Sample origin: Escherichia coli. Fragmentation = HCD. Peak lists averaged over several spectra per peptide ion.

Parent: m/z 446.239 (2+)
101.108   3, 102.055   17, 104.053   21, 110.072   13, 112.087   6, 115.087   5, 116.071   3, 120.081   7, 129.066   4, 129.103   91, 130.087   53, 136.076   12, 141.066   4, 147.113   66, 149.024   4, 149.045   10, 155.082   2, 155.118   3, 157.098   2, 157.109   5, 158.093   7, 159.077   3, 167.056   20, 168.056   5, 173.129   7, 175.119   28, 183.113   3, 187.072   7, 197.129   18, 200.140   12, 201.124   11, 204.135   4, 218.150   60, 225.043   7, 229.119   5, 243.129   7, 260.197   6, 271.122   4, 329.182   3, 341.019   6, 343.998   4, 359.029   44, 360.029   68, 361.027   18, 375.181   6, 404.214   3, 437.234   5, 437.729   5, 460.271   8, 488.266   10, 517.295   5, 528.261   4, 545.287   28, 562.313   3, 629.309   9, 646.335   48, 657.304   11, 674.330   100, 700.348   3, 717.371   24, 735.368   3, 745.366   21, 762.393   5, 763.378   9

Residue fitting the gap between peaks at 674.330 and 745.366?
Spacing 71.036 -> alanine (A), residue mass 71.037.

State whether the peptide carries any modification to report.
None to report.

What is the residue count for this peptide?
8 residues.

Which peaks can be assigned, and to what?
imm(K) = 101.11, imm(E) = 102.06, imm(M) = 104.05, imm(R-NH3) = 112.09, y1-H2O = 129.10, y1-NH3 = 130.09, y1 = 147.11, internal GE-CO = 159.08, internal GE = 187.07, y2-H2O = 200.14, y2-NH3 = 201.12, y2 = 218.15, b2-NH3 = 271.12, y3-H2O = 329.18, b3 = 375.18, y4 = 404.21, precursor-H2O++ = 437.23, precursor-NH3++ = 437.73, a4 = 460.27, b4 = 488.27, y5 = 517.30, b5-NH3 = 528.26, b5 = 545.29, a6 = 646.34, b6-NH3 = 657.30, b6 = 674.33, a7 = 717.37, y7 = 735.37, b7 = 745.37

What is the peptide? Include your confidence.
RMSIGEAK - confident, 99%

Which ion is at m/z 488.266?
The ion at m/z 488.266 is b4, corresponding to the first 4 residues (RMSI), charge 1+.

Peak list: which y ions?
y1, y2, y4, y5 and y7.

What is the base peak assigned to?
The m/z 674.330 peak is b6, meaning the first 6 residues (RMSIGE), charge 1+.